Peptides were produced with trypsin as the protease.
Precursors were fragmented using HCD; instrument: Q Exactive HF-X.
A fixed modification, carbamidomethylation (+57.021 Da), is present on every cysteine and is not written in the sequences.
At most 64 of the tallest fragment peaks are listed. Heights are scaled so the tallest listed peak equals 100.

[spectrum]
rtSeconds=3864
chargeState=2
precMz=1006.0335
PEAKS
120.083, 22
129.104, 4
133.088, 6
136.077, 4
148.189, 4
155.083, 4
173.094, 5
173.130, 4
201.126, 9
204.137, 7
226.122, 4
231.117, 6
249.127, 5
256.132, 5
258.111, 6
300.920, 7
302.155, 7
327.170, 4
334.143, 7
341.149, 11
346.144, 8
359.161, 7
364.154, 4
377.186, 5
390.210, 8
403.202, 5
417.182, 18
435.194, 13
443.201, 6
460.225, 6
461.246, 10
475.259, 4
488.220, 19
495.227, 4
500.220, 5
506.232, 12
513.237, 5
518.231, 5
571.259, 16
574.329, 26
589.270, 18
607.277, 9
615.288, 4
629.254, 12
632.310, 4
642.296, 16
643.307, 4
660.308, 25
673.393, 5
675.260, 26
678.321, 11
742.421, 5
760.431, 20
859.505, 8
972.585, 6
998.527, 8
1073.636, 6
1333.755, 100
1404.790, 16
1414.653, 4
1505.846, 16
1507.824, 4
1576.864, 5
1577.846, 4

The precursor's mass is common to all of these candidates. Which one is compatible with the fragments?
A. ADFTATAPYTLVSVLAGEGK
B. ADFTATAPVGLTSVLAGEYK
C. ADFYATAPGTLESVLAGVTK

The peptide is ADFTATAPYTLVSVLAGEGK (A). In terms of matched b and y ions, the counts are 16 for A, 9 for B and 1 for C.

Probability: 99%
Peak labels: 204.137: y2; 390.210: y4; 461.246: y5; 574.329: y6; 673.393: y7; 760.431: y8; 859.505: y9; 972.585: y10; 1073.636: y11; 1333.755: y13; 1404.790: y14; 1505.846: y15; 1576.864: y16; 334.143: b3; 435.194: b4; 506.232: b5; 607.277: b6; 678.321: b7; 129.104: y1-H2O; 742.421: y8-H2O; 417.182: b4-H2O; 488.220: b5-H2O; 589.270: b6-H2O; 660.308: b7-H2O; 155.083: internal TA-H2O; 173.094: internal TA; 231.117: internal FT-H2O; 249.127: internal FT; 258.111: internal AGE; 346.144: internal DFT-H2O; 364.154: internal DFT; 475.259: internal PYTL; 120.083: Imm-F; 136.077: Imm-Y